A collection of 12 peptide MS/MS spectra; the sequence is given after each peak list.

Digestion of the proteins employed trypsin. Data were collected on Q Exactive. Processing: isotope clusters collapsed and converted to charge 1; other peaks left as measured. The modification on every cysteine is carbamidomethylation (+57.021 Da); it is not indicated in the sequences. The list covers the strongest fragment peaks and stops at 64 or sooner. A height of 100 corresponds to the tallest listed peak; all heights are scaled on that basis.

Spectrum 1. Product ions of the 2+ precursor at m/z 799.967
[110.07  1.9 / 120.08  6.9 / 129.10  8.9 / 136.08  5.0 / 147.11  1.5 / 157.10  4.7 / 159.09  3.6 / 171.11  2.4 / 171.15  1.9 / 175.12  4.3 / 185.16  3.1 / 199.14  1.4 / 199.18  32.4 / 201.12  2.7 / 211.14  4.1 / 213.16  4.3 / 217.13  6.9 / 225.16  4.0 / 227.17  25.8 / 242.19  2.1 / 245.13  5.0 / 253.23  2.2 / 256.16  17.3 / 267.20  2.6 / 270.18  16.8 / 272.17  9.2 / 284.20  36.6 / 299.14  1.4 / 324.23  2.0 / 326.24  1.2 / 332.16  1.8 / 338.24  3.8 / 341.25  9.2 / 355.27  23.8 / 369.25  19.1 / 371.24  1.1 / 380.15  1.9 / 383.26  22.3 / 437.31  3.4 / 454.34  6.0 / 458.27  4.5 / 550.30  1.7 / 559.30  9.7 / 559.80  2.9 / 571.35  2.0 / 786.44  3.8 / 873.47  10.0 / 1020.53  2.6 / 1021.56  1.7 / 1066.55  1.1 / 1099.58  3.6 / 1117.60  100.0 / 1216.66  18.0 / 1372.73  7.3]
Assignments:
Imm-F: 120.08
internal GV-CO: 129.10
internal GV: 157.10
internal IG: 171.11
internal VV-CO: 171.15
y1: 175.12
internal VV: 199.14
a2: 199.18
internal LS: 201.12
internal PF-CO: 217.13
b2: 227.17
internal PF: 245.13
internal GVV: 256.16
internal IGV: 270.18
y2: 272.17
b3: 284.20
internal PFS: 332.16
a4: 355.27
internal IGVV: 369.25
y3: 371.24
b4: 383.26
y4: 458.27
y10-H2O++: 550.30
y10++: 559.30
y5: 571.35
y7: 786.44
y8: 873.47
y10-H2O: 1099.58
y10: 1117.60
y11: 1216.66
Putative IDs:
- LIGVVPFSNTLSVPR	99%
Elemental formula: C74H123N19O20
Explained intensity: 84%

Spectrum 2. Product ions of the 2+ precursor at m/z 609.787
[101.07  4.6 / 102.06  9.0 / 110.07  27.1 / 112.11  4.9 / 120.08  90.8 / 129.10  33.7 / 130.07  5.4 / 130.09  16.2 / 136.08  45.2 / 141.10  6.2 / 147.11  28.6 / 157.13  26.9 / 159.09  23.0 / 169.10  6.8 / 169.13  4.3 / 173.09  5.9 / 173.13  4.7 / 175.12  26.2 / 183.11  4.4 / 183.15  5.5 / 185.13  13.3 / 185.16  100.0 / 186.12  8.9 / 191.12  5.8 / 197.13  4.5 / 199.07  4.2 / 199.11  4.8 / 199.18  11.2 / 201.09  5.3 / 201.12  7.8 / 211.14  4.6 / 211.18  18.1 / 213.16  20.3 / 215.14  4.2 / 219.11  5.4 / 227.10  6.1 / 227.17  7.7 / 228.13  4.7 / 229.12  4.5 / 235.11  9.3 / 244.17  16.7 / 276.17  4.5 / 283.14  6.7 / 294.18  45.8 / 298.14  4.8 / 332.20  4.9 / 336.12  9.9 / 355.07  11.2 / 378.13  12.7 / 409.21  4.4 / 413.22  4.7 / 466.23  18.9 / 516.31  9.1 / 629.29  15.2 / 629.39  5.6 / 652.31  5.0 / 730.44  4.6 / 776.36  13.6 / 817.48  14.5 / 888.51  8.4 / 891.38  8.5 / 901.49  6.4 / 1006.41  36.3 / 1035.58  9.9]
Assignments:
Imm-F: 120.08
y1-H2O: 129.10
y1-NH3: 130.09
Imm-Y: 136.08
y1: 147.11
a2: 185.16
internal LD-CO: 201.12
b2: 213.16
internal LD: 229.12
y2-H2O: 276.17
y2: 294.18
internal YGD: 336.12
internal DDF: 378.13
y3: 409.21
y4: 466.23
y5: 629.29
y6: 776.36
y7: 891.38
y8: 1006.41
Putative IDs:
- VLDDFYGDFK	99%
Elemental formula: C58H79N11O18
Explained intensity: 57%

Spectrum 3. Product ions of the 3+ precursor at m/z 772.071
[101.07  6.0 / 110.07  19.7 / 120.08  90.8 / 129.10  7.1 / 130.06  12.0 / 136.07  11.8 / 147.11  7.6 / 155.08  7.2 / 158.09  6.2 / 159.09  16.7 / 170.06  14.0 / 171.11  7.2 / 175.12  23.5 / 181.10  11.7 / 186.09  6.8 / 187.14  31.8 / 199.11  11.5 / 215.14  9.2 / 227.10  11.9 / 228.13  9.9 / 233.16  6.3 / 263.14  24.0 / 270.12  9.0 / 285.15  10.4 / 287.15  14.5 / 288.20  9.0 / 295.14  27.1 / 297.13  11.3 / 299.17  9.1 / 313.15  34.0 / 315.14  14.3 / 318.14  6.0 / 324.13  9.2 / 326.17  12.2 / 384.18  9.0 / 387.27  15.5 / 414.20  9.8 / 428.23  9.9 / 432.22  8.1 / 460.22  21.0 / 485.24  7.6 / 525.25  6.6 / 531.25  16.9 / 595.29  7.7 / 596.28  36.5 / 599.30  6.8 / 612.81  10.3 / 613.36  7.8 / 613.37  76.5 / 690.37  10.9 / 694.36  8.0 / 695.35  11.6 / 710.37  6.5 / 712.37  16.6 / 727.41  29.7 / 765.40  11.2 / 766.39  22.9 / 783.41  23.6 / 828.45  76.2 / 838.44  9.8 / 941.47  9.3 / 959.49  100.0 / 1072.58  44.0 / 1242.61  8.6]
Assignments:
a1: 101.07
Imm-F: 120.08
y1-NH3: 158.09
Imm-W: 159.09
internal AV: 171.11
y1: 175.12
internal PT-H2O: 181.10
internal NA: 186.09
internal PT: 199.11
internal PE: 227.10
internal IN: 228.13
internal NAV: 285.15
a2: 287.15
y2: 288.20
internal PTN-H2O: 295.14
b2-H2O: 297.13
internal INA: 299.17
internal PTN: 313.15
b2: 315.14
internal PEV: 326.17
internal APTN: 384.18
y3: 387.27
b3: 428.23
internal PTNF: 460.22
b4-NH3: 525.25
b5-H2O: 595.29
b5-NH3: 596.28
y5: 613.37
b6-H2O: 694.36
b6-NH3: 695.35
y6-NH3: 710.37
b6: 712.37
y6: 727.41
b7-H2O: 765.40
b7: 783.41
y7: 828.45
y8: 959.49
y9: 1072.58
b11: 1242.61
Putative IDs:
- QWINAVAPTNFLMTNPEVLR	99%
Elemental formula: C105H164N28O29S
Explained intensity: 75%

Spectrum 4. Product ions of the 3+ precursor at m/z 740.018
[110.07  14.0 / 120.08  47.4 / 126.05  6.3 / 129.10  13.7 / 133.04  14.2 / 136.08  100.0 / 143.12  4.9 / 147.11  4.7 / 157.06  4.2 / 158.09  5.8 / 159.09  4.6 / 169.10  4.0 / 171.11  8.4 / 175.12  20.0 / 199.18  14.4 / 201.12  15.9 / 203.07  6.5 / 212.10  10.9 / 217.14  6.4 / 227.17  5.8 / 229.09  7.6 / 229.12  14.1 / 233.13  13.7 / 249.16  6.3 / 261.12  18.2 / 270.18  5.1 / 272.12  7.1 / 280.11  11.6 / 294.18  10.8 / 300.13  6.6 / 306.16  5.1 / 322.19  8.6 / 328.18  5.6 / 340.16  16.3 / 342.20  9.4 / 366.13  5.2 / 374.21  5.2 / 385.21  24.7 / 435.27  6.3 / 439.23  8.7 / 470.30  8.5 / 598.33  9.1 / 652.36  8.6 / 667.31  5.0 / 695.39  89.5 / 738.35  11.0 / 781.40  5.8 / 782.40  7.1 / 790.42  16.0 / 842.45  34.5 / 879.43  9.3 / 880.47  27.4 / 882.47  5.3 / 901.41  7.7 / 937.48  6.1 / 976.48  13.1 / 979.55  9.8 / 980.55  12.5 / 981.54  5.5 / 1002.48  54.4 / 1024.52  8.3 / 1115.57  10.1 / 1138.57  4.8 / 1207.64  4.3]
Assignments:
Imm-F: 120.08
Imm-C(cam): 133.04
Imm-Y: 136.08
y1-NH3: 158.09
y1: 175.12
b2: 203.07
internal PN: 212.10
internal NN: 229.09
internal YP-CO: 233.13
internal YP: 261.12
internal NNA: 300.13
y2: 322.19
internal PNQ: 340.16
b3: 366.13
internal PYI: 374.21
y3: 435.27
internal PNQV: 439.23
y4: 598.33
internal PNQVNN: 667.31
y5: 695.39
y6: 842.45
y7: 1002.48
y8: 1115.57
Putative IDs:
- SDYPNQVNNALCFPYIFR	99%
Elemental formula: C101H144N26O29S
Explained intensity: 57%

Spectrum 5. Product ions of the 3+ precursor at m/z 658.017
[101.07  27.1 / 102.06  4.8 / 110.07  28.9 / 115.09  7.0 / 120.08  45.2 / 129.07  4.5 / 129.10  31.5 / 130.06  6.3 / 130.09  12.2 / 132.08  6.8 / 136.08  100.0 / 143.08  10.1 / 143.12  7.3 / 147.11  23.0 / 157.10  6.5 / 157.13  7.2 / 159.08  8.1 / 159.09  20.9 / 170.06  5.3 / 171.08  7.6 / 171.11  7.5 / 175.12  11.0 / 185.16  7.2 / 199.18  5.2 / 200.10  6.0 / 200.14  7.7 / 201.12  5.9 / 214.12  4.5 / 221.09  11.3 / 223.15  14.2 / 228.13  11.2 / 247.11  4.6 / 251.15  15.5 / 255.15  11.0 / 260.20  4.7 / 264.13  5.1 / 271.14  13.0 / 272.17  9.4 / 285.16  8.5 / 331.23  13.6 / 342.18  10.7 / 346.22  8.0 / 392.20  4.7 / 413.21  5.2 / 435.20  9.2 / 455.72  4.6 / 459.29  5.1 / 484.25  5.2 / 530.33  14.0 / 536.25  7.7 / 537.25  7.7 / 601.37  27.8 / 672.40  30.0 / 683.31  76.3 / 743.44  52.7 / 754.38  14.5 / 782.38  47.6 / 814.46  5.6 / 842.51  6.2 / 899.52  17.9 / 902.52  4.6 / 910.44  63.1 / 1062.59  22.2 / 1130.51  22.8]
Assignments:
Imm-Q: 101.07
internal AA-CO: 115.09
Imm-F: 120.08
y1-H2O: 129.10
y1-NH3: 130.09
Imm-Y: 136.08
internal AA: 143.08
internal VA-CO: 143.12
y1: 147.11
internal GV: 157.10
internal VA: 171.11
internal AQ: 200.10
internal AAA: 214.12
internal YG: 221.09
internal VQ: 228.13
y2: 260.20
internal AAQ: 271.14
internal AAAA: 285.16
y3: 331.23
internal AAAQ: 342.18
b3: 435.20
b7++: 455.72
y4: 459.29
y5: 530.33
b4: 536.25
b8++: 537.25
y6: 601.37
y7: 672.40
b5: 683.31
y8: 743.44
a6: 754.38
b6: 782.38
y9: 842.51
y10: 899.52
b7: 910.44
y11: 1062.59
b9: 1130.51
Putative IDs:
- RYDTFVQYGVAAAAQALK	99%
Elemental formula: C90H138N24O26
Explained intensity: 77%

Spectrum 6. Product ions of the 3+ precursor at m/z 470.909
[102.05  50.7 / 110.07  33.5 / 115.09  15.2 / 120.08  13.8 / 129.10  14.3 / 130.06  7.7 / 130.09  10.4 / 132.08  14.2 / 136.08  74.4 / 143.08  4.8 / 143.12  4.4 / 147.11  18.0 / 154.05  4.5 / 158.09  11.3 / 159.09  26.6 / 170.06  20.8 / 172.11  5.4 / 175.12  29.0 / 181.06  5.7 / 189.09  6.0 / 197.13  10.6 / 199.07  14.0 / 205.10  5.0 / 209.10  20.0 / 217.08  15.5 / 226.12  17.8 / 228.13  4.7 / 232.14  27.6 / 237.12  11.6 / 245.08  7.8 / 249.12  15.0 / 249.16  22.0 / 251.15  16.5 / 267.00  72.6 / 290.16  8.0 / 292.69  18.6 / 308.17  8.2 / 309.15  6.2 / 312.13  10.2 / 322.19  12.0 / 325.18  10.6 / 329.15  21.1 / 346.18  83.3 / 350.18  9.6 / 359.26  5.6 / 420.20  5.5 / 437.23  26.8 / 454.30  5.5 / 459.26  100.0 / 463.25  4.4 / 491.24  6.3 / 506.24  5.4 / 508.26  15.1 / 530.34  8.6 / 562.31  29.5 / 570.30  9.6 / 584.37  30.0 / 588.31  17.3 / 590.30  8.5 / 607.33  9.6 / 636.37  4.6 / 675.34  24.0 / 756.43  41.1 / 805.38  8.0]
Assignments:
Imm-E: 102.05
Imm-H: 110.07
y1-NH3: 158.09
Imm-W: 159.09
y1: 175.12
y2: 232.14
internal HAV: 308.17
internal LHA: 322.19
y3-NH3: 329.15
y3: 346.18
b3: 437.23
y4: 459.26
b4: 508.26
y5-H2O: 570.30
y5: 588.31
b5: 607.33
y6: 675.34
b7-H2O: 805.38
Putative IDs:
- WLHAVESELNGR	99%
Elemental formula: C62H95N19O19
Explained intensity: 43%

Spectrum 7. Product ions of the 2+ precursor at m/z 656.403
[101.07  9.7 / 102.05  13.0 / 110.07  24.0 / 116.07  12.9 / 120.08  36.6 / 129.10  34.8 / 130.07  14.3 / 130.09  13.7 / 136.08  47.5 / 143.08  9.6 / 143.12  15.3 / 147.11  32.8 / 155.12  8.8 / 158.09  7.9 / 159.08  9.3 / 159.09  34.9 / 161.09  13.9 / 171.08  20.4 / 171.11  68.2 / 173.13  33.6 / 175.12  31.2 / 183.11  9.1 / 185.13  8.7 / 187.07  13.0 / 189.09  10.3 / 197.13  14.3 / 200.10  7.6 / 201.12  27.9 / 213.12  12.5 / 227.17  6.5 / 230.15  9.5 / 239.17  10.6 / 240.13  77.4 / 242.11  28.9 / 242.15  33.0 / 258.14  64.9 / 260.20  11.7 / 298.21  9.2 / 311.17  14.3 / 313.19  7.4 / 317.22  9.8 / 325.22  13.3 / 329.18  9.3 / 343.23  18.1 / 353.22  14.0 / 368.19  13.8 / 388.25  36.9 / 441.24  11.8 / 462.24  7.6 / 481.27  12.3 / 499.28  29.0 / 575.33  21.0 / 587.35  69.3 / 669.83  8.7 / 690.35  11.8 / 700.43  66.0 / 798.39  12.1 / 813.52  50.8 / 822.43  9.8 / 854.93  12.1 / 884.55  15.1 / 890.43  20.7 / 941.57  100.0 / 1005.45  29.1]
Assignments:
Imm-Q: 101.07
y1-H2O: 129.10
y1-NH3: 130.09
a2: 143.12
y1: 147.11
b2: 171.11
internal SL-CO: 173.13
internal SL-H2O: 183.11
internal AL: 185.13
internal AQ: 200.10
internal SL: 201.12
internal LL: 227.17
a3: 230.15
b3-H2O: 240.13
internal LGA: 242.15
b3: 258.14
y2: 260.20
internal ALL: 298.21
internal LAQ: 313.19
y3: 317.22
internal SLGA: 329.18
b4-H2O: 353.22
y4: 388.25
b6-H2O: 481.27
b6: 499.28
y6: 587.35
y7: 700.43
y8: 813.52
y9: 884.55
y10: 941.57
Putative IDs:
- IGSLGALLAQAGLK	99%
Elemental formula: C59H106N16O17
Explained intensity: 61%

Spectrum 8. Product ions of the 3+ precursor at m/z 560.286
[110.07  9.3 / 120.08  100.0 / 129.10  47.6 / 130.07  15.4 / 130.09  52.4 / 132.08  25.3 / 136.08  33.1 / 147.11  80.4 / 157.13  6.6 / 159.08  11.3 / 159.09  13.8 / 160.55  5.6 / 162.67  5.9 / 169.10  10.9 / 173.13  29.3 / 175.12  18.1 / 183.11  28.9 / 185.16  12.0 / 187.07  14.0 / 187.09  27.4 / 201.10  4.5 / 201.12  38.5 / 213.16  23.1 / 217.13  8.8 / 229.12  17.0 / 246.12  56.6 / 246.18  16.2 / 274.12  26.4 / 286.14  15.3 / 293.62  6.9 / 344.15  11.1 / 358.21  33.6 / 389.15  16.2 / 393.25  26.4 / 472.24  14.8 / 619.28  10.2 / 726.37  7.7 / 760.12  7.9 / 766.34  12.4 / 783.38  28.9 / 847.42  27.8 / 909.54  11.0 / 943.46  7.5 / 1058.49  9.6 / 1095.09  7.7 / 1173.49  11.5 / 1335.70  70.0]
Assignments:
Imm-F: 120.08
y1-H2O: 129.10
y1-NH3: 130.09
y1: 147.11
internal AD-CO: 159.08
internal AD: 187.07
a2: 201.12
b2: 229.12
y2: 246.18
b3: 344.15
y3: 393.25
y13++: 783.38
y11: 1335.70
Putative IDs:
- IDDLRPFQADDFVK	90%
Elemental formula: C76H115N19O24
Explained intensity: 48%

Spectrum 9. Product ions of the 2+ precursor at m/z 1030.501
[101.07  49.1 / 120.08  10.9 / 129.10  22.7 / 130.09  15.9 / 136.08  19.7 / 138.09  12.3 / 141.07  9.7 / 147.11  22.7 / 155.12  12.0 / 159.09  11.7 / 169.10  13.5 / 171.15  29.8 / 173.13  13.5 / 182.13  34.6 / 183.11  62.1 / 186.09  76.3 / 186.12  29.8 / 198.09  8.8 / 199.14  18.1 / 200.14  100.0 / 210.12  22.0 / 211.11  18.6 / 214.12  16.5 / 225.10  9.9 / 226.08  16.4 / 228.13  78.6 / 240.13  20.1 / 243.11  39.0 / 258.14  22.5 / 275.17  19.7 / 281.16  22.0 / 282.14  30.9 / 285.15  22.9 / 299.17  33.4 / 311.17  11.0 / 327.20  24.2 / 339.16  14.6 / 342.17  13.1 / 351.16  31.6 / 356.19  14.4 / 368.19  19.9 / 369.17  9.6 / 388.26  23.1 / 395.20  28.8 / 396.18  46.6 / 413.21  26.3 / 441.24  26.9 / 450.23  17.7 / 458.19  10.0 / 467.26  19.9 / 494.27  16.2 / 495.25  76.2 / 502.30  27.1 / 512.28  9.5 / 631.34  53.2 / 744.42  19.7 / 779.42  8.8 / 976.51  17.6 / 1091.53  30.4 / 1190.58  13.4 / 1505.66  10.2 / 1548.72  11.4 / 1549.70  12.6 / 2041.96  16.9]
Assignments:
a1: 101.07
y1-H2O: 129.10
y1-NH3: 130.09
y1: 147.11
internal AN: 186.09
internal NV-CO: 186.12
a2: 200.14
b2-H2O: 210.12
b2-NH3: 211.11
internal NV: 214.12
b2: 228.13
y2-NH3: 258.14
y2: 275.17
b3-H2O: 281.16
b3-NH3: 282.14
internal VAN: 285.15
b3: 299.17
internal ANVG: 342.17
internal NLQ: 356.19
y3: 388.26
b4-H2O: 395.20
b4-NH3: 396.18
b4: 413.21
b5-H2O: 494.27
b5-NH3: 495.25
y4: 502.30
b5: 512.28
y5: 631.34
y6: 744.42
y8: 976.51
y9: 1091.53
y14: 1548.72
Putative IDs:
- QVANVGDADVDTMIENLQK	99%
Elemental formula: C85H142N24O33S
Explained intensity: 63%

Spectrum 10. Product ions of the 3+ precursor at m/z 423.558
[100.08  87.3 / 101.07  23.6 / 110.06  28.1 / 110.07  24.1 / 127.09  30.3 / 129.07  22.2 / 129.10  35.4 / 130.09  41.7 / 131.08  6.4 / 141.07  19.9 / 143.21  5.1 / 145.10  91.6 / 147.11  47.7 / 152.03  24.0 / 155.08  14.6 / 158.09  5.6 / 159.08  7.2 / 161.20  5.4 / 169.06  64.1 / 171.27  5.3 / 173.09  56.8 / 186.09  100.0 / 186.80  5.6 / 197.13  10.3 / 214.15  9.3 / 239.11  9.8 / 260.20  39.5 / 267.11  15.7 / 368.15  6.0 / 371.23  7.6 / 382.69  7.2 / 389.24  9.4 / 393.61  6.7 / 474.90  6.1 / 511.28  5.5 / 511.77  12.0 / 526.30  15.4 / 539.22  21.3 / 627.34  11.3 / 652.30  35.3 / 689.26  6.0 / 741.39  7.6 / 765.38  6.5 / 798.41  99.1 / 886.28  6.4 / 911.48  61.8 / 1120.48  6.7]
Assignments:
Imm-Q: 101.07
Imm-H: 110.07
y1-H2O: 129.10
y1-NH3: 130.09
internal TG-CO: 131.08
internal TG-H2O: 141.07
a2: 145.10
y1: 147.11
b2-H2O: 155.08
internal GQ-CO: 158.09
internal TG: 159.08
b2: 173.09
internal GQ: 186.09
internal TH: 239.11
y2: 260.20
internal HE: 267.11
internal THE: 368.15
y3-H2O: 371.23
y3: 389.24
y9-NH3++: 511.77
y4: 526.30
y5: 627.34
y6: 741.39
y7: 798.41
y8: 911.48
Putative IDs:
- ATGQLGNTHEIK	99%
Elemental formula: C53H89N17O19
Explained intensity: 66%

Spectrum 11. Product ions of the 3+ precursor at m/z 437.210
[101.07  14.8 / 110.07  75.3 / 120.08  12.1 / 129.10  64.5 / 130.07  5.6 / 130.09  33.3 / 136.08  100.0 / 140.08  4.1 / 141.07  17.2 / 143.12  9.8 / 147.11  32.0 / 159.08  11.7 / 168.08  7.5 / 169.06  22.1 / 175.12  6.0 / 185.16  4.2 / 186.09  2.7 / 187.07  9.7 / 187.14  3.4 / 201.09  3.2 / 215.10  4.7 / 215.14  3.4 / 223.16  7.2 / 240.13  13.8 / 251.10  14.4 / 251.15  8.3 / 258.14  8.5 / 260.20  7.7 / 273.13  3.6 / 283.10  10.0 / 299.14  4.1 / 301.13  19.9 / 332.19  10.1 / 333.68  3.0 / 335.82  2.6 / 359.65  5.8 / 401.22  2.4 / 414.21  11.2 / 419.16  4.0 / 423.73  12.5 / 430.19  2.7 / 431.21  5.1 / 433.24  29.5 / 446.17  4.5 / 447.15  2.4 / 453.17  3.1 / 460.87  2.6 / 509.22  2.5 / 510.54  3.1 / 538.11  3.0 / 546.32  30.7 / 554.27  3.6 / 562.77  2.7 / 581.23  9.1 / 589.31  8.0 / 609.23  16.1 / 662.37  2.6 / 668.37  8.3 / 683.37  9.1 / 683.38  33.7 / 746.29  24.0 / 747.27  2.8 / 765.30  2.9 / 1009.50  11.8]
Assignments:
a1: 101.07
Imm-H: 110.07
y1-H2O: 129.10
y1-NH3: 130.09
Imm-Y: 136.08
internal TG-H2O: 141.07
y1: 147.11
internal TG: 159.08
b2-H2O: 168.08
b2-NH3: 169.06
b2: 186.09
internal IT-CO: 187.14
internal IT: 215.14
internal HI-CO: 223.16
internal HI: 251.15
y2-NH3: 258.14
internal YH-CO: 273.13
b3-H2O: 283.10
internal YH: 301.13
y3: 332.19
y6-NH3++: 333.68
internal YHI: 414.21
y7++: 423.73
b7-H2O++: 430.19
parent-H2O+++: 431.21
y4: 433.24
b4-H2O: 446.17
b4-NH3: 447.15
b9-H2O++: 509.22
y5: 546.32
y9++: 562.77
b5-H2O: 609.23
y6: 683.38
b6-H2O: 746.29
b6-NH3: 747.27
y8: 1009.50
Putative IDs:
- QGDYYHITGQK	99%
Elemental formula: C58H84N16O19
Explained intensity: 79%

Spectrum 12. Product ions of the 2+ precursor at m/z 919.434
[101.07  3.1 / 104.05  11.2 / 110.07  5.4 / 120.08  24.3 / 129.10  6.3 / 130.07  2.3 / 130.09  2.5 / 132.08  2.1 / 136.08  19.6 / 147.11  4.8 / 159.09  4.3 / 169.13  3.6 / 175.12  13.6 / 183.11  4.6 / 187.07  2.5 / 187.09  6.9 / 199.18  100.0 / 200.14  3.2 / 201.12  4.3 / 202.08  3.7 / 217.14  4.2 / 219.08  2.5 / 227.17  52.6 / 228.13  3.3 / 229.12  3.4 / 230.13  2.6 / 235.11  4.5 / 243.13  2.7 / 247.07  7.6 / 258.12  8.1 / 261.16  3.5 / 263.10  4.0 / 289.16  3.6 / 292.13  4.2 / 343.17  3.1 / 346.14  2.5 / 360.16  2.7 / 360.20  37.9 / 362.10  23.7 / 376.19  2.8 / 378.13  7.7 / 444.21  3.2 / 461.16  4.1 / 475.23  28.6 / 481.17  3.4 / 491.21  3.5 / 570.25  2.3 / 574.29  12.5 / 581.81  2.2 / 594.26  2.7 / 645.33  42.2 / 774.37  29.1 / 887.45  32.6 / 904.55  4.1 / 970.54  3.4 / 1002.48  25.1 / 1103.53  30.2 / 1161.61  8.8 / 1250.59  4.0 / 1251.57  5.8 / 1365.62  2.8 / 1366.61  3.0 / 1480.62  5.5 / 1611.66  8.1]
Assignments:
Imm-M: 104.05
Imm-F: 120.08
y1: 175.12
internal DA: 187.07
a2: 199.18
internal DL-CO: 201.12
internal MD-CO: 219.08
b2: 227.17
internal DL: 229.12
internal DF-CO: 235.11
internal LE: 243.13
internal MD: 247.07
internal DF: 263.10
y2: 289.16
y3-NH3: 343.17
internal IMD: 360.16
y3: 360.20
internal MDD: 362.10
internal DDF: 378.13
y4: 475.23
b5-H2O: 570.25
y5: 574.29
y6: 645.33
y7: 774.37
y8: 887.45
y9: 1002.48
y10: 1103.53
y11: 1250.59
y12: 1365.62
Putative IDs:
- LIMDDFTDLEAVDANR	99%
Elemental formula: C78H124N20O29S
Explained intensity: 76%